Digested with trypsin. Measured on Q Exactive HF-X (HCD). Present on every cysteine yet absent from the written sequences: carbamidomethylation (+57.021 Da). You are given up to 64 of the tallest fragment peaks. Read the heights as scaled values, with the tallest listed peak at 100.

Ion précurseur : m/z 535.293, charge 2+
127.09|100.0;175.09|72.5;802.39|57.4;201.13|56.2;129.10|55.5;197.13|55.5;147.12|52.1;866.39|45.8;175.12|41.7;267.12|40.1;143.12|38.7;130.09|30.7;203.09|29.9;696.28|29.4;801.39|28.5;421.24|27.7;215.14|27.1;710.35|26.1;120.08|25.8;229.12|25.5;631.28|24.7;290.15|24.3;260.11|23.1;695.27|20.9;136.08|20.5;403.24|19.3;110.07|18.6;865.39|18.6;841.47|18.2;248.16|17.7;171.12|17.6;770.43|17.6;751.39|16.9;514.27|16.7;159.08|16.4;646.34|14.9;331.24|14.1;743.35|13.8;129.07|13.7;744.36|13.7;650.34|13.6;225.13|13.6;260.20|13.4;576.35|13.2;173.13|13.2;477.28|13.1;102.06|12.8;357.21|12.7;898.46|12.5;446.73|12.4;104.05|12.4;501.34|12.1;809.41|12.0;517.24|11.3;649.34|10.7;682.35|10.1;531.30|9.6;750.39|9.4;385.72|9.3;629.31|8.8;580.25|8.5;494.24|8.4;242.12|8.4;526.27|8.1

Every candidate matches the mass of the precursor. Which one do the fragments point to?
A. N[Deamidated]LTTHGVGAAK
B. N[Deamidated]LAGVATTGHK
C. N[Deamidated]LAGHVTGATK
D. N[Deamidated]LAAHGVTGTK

C (N[Deamidated]LAGHVTGATK). The b and y ions that match come to 4 for A, 7 for B, 11 for C and 7 for D.

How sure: 0.98
Peaks accounted for:
* 110.07 = Imm-H
* 129.10 = y1-18
* 130.09 = y1-17
* 147.12 = y1
* 201.13 = a2
* 229.12 = b2
* 248.16 = y2
* 357.21 = y7(2+)
* 385.72 = y8(2+)
* 421.24 = y9(2+)
* 477.28 = y5
* 494.24 = b5
* 576.35 = y6
* 751.39 = b8
* 770.43 = y8
* 841.47 = y9